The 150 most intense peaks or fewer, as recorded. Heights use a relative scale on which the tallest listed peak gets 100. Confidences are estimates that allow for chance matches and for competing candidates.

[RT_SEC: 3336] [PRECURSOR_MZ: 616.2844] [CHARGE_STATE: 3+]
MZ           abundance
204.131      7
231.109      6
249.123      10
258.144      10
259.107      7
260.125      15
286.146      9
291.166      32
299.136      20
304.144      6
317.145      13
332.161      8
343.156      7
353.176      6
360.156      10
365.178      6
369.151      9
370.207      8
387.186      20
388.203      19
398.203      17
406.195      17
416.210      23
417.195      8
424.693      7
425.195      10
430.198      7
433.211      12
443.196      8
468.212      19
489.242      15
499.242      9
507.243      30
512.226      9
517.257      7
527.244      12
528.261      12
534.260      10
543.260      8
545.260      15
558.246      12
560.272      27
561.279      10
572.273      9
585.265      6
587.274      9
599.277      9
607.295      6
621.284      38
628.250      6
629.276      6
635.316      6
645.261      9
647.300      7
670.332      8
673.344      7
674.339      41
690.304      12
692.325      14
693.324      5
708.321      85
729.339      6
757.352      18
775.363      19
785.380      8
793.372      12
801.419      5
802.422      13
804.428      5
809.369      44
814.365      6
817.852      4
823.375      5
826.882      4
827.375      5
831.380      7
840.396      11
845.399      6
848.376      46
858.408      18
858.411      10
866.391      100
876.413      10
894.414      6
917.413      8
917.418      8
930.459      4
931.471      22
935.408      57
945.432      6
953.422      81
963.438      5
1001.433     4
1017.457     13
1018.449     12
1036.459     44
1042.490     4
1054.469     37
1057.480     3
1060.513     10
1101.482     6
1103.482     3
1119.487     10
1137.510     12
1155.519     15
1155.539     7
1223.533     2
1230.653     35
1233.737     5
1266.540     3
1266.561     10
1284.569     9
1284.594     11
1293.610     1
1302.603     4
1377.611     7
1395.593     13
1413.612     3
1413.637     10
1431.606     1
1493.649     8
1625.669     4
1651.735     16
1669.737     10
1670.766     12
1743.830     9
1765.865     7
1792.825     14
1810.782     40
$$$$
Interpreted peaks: 204.131 y2; 291.166 y3; 406.195 y4; 507.243 y5; 621.284 y6; 708.321 y7; 809.369 y8; 866.391 y9; 953.422 y10; 1054.469 y11; 1155.519 y12; 1302.603 y13; 1431.606 y14; 587.274 y18³⁺; 260.125 b3; 317.145 b4; 416.210 b5; 545.260 b6; 692.325 b7; 793.372 b8; 894.414 b9; 690.304 y7-H2O; 848.376 y9-H2O; 424.693 y9-H2O²⁺; 935.408 y10-H2O; 468.212 y10-H2O²⁺; 1036.459 y11-H2O; 1137.510 y12-H2O; 1284.569 y13-H2O; 1413.637 y14-H2O; 757.352 y15-NH3²⁺; 1670.766 y17-H2O; 299.136 b4-H2O; 398.203 b5-H2O; 527.244 b6-H2O; 775.363 b8-H2O; 876.413 b9-H2O; 963.438 b10-H2O; 1625.669 b17-H2O; 249.123 int FT; 258.144 int TGV; 387.186 int TGVE; 433.211 int GVEF; 693.324 b7+i
Best candidate: SATGVEFTTSGTSNTDSGK (0.99)
Formula: C74H119N21O34
Calculated monoisotopic mass: 1845.8228 Da
Error: +4.6 ppm
Backbone bonds with an ion: 16 of 18
Precursor neutral mass: 1845.831 Da

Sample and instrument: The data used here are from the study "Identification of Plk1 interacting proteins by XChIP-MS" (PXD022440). The sample comes from Xenopus laevis. The study asks which chromatin-bound and nuclear proteins interact with Polo-like kinase 1 during unperturbed DNA replication in Xenopus egg extracts. Sperm nuclei replicated in extract for 15 or 60 minutes were cross-linked, their chromatin was sheared, and it was immunoprecipitated with anti-Plk1 or pre-immune control serum before shotgun proteomics. Sample details: material: chromatin immunoprecipitate from sperm nuclei replicated in egg extract; extract: formaldehyde cross-linked chromatin immunoprecipitation, in-gel tryptic digest. Proteins were cut into peptides with trypsin. Tandem mass spectra were obtained on TripleTOF 4600.